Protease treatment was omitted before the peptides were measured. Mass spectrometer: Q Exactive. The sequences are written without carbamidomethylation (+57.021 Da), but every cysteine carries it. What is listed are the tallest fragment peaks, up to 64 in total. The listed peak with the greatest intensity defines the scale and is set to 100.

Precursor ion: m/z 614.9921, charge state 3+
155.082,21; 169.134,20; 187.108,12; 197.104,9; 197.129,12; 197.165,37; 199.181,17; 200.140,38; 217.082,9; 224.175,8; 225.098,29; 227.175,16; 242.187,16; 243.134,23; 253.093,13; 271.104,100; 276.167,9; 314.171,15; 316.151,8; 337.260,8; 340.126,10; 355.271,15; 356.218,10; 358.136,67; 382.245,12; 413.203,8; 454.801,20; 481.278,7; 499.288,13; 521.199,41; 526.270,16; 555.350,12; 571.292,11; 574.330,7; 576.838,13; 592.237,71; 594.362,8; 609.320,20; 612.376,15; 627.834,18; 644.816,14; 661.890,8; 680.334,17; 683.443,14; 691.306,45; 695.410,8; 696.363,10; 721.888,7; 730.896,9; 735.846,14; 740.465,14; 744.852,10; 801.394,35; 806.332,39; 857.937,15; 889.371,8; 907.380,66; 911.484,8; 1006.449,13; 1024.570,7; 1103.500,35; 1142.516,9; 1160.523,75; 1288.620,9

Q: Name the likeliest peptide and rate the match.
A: KLLEAKGPVTDVAYSHD (0.99)

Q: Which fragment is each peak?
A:
271.10  y2
358.14  y3
521.20  y4
592.24  y5
691.31  y6
806.33  y7
907.38  y8
1006.45  y9
1103.50  y10
1160.52  y11
1288.62  y12
644.82  y12 2+
680.33  y13 2+
744.85  y14 2+
801.39  y15 2+
857.94  y16 2+
242.19  b2
355.27  b3
555.35  b5
683.44  b6
740.47  b7
576.84  b11 2+
661.89  b13 2+
253.09  y2-H2O
340.13  y3-H2O
889.37  y8-H2O
1142.52  y11-H2O
735.85  y14-H2O 2+
224.18  b2-H2O
337.26  b3-H2O
169.13  b3-H2O 2+
609.32  prec-NH3 3+
155.08  int GP
197.10  int SH-CO
197.13  int PV
199.18  int LL-CO
200.14  int AK
217.08  int TD
225.10  int SH
227.18  int LL
243.13  int LE
314.17  int LEA
316.15  int VTD
356.22  int LLE
382.25  int KGPV
413.20  int PVTD